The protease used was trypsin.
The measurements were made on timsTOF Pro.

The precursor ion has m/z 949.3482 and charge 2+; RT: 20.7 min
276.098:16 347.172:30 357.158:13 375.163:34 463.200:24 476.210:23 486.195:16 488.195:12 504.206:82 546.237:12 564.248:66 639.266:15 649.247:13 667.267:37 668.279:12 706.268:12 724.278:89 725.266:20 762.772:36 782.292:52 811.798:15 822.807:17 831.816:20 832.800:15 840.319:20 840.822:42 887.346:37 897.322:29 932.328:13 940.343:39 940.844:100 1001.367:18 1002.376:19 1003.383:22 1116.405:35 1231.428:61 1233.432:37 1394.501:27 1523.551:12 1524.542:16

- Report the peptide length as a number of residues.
  15 amino acid residues.

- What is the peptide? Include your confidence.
  SMGVEYDDNYC(cam)TC(cam)QR
Assignment confidence: confident, 99%

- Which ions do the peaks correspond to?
  276.098 -> b3, 347.172 -> a4, 357.158 -> b4-H2O, 375.163 -> b4, 463.200 -> y3, 476.210 -> a5, 486.195 -> b5-H2O, 504.206 -> b5, 546.237 -> y4-H2O, 564.248 -> y4, 649.247 -> b6-H2O, 667.267 -> b6, 706.268 -> y5-H2O, 724.278 -> y5, 782.292 -> b7, 811.798 -> y12++, 831.816 -> y13-NH3++, 840.319 -> y13++, 887.346 -> y6, 897.322 -> b8, 940.343 -> p-H2O++, 940.844 -> p-NH3++, 1001.367 -> y7, 1002.376 -> y7 isotope, 1003.383 -> y7 2nd isotope, 1116.405 -> y8, 1231.428 -> y9, 1394.501 -> y10, 1523.551 -> y11, 1524.542 -> y11 isotope